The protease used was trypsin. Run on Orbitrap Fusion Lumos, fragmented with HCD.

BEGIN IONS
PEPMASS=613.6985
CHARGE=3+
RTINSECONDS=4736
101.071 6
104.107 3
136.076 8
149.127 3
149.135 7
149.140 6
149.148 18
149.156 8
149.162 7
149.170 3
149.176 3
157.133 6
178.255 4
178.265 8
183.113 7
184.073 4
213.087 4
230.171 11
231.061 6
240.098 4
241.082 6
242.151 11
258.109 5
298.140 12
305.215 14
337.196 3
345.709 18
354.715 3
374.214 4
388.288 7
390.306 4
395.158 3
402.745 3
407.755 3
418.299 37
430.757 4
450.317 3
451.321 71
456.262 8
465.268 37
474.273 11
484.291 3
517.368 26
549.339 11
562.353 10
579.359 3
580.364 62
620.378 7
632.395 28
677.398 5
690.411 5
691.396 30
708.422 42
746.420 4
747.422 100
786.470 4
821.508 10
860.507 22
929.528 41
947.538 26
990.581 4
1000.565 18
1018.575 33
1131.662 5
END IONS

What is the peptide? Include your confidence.
(tmtpro)-LVDDLSALQEK(tmtpro) 99%

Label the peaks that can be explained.
| m/z | ion |
|---|---|
| 101.071 | Imm-Q |
| 231.061 | int(DD) |
| 240.098 | int(QE-H2O) |
| 242.151 | int(LQ) |
| 258.109 | int(QE) |
| 305.215 | tag ion |
| 345.709 | y3-H2O(2+) |
| 354.715 | y3(2+) |
| 390.306 | a1 |
| 402.745 | y4-NH3(2+) |
| 418.299 | b1 |
| 451.321 | y1 |
| 517.368 | b2 |
| 562.353 | y2-H2O |
| 580.364 | y2 |
| 632.395 | b3 |
| 690.411 | y3-H2O |
| 691.396 | y3-NH3 |
| 708.422 | y3 |
| 747.422 | b4 |
| 821.508 | y4 |
| 860.507 | b5 |
| 929.528 | b6-H2O |
| 947.538 | b6 |
| 990.581 | a7 |
| 1000.565 | b7-H2O |
| 1018.575 | b7 |
| 1131.662 | b8 |

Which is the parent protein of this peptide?
Nuclear mitotic apparatus protein 1 (Numa1, E9Q7G0), residues 885 to 895.